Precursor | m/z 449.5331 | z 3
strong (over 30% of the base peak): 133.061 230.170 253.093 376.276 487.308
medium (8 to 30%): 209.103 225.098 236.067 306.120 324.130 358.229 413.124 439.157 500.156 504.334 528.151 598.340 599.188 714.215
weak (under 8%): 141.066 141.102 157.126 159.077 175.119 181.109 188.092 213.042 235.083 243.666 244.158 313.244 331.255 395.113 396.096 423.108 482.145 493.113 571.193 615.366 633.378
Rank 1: DC(cam)DHADEQK(tmt)
ID confidence: 0.95
Formula: C50[13C]4H84N15[15N]O22S
Intensity explained: 59%
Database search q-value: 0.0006
Taxon: Mus musculus
Peak annotations:
y1	376.276
tag ion	230.170
y2-NH3	487.308
internal DHA	324.130
a4	500.156
b6	714.215
y2	504.334
internal DHAD	439.157
b4	528.151
b5	599.188
b7-H2O++	413.124
y3-H2O	615.366
a5	571.193
y2-NH3++	244.158
y3	633.378

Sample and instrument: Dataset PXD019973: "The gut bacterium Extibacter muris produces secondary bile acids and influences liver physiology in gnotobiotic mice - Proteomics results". Origin (species): Mus musculus. The sample: material: liver. Digestion protease: trypsin. Spectra from Q Exactive HF.